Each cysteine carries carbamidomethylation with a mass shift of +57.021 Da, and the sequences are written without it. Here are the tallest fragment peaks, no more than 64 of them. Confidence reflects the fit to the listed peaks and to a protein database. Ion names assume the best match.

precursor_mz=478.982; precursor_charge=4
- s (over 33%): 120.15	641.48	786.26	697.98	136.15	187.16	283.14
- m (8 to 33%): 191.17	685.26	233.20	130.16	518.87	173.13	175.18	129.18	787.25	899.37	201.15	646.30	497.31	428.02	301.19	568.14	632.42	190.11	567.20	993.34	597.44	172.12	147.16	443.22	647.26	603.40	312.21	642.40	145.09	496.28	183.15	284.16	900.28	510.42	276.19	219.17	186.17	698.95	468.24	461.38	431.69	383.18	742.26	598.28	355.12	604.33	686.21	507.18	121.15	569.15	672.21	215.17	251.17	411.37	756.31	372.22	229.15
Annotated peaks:
175.18 y1+
312.21 y2+
443.22 y3+
685.26 y7+
786.26 y8+
518.87 y10++
641.48 y13++
697.98 y14++
173.13 b2+
301.19 b3+
372.22 b4+
672.21 b14++
496.28 y4-H2O+
283.14 b3-H2O+
355.12 b4-NH3+
145.09 a2+
632.42 b6+ or y13-H2O++
899.37 y9+ or y18++
120.15 immonium F
686.21 y7+ M+1
787.25 y8+ M+1
Top hit: N(deam)GQAFLSGTHLTGGGAMHR - fair; NGQ(deam)AFLSGTHLTGGGAMHR - speculative
Taxon: Drosophila melanogaster
Measured neutral mass: 1911.899 Da

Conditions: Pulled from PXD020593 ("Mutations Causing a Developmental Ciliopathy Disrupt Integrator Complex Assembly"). Species listed for the study: Drosophila melanogaster and Homo sapiens. Experimental condition: strain: S2. Digest: trypsin. The experiment used Orbitrap Fusion as its mass spectrometer. Low-resolution MS/MS; allow 0.5 m/z on fragment masses.